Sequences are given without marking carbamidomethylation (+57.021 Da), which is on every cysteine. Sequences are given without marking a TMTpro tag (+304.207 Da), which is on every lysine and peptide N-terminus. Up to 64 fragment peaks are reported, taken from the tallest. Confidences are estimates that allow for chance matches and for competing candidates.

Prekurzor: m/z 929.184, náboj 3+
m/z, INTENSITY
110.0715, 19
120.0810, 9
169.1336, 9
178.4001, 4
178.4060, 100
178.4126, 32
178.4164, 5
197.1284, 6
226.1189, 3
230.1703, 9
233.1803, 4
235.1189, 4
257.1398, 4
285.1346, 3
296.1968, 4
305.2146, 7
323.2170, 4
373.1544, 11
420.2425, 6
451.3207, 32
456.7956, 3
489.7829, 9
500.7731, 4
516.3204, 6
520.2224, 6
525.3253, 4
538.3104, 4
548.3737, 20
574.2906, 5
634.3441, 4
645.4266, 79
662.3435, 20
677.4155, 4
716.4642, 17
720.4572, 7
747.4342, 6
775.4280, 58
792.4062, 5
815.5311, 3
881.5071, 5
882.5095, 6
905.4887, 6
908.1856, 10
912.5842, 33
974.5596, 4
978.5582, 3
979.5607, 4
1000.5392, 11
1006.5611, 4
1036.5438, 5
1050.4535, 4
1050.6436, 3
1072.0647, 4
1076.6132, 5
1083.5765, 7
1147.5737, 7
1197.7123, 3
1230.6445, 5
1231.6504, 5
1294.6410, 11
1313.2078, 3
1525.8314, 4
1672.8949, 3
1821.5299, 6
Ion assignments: y1 +K (451.3207), y2 +P (548.3737), y3 +P (645.4266), y3 2+ (323.2170), y4 +A (716.4642), y5 +V (815.5311), y6 +P (912.5842), y6 2+ (456.7956), y7 2+ +H (525.3253), b1 +D (420.2425), b3 +NQ (662.3435), b4 +L (775.4280), b7 +PGA (1000.5392), b8 +M[Oxidation] (1147.5737), b9 +F (1294.6410), b8-CH4SO (1083.5765), b9-CH4SO (1230.6445), b12-CH4SO (1525.8314), b13-CH4SO (1672.8949), a3 (634.3441), a4 (747.4342), int. PV-CO (169.1336), int. PV (197.1284), int. PGA (226.1189), int. HP (235.1189), int. FH-CO (257.1398), int. FH (285.1346), int. PVV (296.1968), int. PGAM[Oxidation] (373.1544), int. PGAM[Oxidation]F (520.2224), immonium H (110.0715), immonium F (120.0810), intact tag (305.2146), b9-CH4SO M+1 (1231.6504)
Leading candidate: DNQLPGAM[Oxidation]FPVVFHPVAPPK (confidence 99%)
Mods: oxidation on M8
Elemental formula: C118[13C]14H203N27[15N]4O32S
Explained intensity: 61%
Backbone bonds with an ion: 13 of 19
Taxon: Homo sapiens
Termini: one end was not made by the enzyme

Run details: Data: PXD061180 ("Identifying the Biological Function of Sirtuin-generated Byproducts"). The biological source of the sample is Homo sapiens. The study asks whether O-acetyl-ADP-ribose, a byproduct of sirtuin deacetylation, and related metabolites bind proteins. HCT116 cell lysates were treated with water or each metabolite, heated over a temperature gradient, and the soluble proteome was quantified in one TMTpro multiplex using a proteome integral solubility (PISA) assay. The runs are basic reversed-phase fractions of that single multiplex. Peptides were generated by digestion with trypsin. Instrument and fragmentation method: Orbitrap Fusion Lumos, HCD.